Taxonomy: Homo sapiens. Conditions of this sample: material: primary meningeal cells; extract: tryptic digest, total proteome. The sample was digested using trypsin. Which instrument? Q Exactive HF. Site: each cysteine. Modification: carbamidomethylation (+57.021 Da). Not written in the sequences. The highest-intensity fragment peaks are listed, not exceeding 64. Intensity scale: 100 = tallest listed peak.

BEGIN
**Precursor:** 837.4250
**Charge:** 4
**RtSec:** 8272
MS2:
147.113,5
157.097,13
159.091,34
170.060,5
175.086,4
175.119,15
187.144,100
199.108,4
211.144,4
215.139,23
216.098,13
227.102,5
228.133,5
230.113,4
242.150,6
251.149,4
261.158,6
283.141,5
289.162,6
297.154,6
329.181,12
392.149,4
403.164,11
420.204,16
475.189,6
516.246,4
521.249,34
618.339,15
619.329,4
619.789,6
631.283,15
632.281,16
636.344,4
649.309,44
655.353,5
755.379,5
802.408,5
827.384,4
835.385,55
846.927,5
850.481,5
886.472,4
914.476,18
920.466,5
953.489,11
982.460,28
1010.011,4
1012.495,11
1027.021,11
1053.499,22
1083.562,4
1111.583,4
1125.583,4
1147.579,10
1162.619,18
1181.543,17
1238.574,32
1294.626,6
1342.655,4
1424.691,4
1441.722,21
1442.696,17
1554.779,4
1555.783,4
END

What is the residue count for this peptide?
Peptide length = 28 residues.

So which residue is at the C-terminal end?
Arginine (R).

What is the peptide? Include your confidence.
1. TISQLVHAFQTTEAQHLFLQAFWQTMNR: 0.99

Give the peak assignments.
187.14 a2; 835.39 y6; 649.31 y5; 159.09 imm(W); 521.25 y4; 982.46 y7; 215.14 b2; 1053.50 y8; 1441.72 y11; 1181.54 y9; 420.20 y3; 632.28 y5-NH3; 175.12 y1; 216.10 internal SQ; 329.18 internal ISQ; 1027.02 b18++; 953.49 b17++; 1147.58 b20++; 242.15 internal QL; 1294.63 y10; 261.16 internal LF; 289.16 y2; 755.38 b14-H2O++; 850.48 b8; 655.35 b12-H2O++; 1555.78 y12 iso1; 251.15 internal HL; 1424.69 y11-NH3; 1083.56 b19++; 1554.78 y12; 230.11 internal QT; 1125.58 b10

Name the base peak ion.
m/z 187.144 is due to a2, that is, the first 2 residues (TI), charge 1+, minus CO.